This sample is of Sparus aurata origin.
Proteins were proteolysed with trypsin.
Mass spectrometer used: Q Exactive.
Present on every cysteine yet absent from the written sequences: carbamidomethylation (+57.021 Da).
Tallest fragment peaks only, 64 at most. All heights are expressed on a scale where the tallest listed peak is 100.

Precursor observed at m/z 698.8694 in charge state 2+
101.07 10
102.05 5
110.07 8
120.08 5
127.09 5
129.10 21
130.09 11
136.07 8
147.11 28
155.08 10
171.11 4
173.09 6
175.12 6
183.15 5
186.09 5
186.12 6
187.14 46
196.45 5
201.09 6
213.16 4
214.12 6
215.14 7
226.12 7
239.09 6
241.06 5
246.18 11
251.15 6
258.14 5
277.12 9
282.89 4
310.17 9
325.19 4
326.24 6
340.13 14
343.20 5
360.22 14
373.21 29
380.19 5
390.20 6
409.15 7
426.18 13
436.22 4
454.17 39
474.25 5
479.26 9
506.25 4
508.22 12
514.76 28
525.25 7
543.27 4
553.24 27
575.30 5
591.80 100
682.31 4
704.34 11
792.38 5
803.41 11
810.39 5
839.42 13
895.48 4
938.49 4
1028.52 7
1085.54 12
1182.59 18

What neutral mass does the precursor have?
1395.724 Da [(m/z − 1.00728) × 2].

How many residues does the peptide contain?
The peptide has 13 residues.

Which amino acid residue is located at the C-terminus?
Lysine (K)

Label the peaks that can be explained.
591.80 is y11²⁺ | 187.14 is a2 | 373.21 is y3 | 514.76 is y9²⁺ | 147.11 is y1 | 129.10 is y1-H2O | 1182.59 is y11 | 1085.54 is y10 | 704.34 is y6 | 130.09 is y1-NH3 | 803.41 is y7 | 155.08 is internal PG | 101.07 is imm. Q | 479.26 is internal PGPQV | 226.12 is internal PQ | 215.14 is b2 | 1028.52 is y9 | 258.14 is y2-H2O | 380.19 is internal PGPQ | 474.25 is y4 | 127.09 is internal PG-CO | 102.05 is imm. E | 575.30 is y5 | 506.25 is y9-NH3²⁺ | 325.19 is internal PQV | 543.27 is y10²⁺

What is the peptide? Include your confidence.
TIPGPQVETTPEK
Confidence: firm, 99%
Next best: none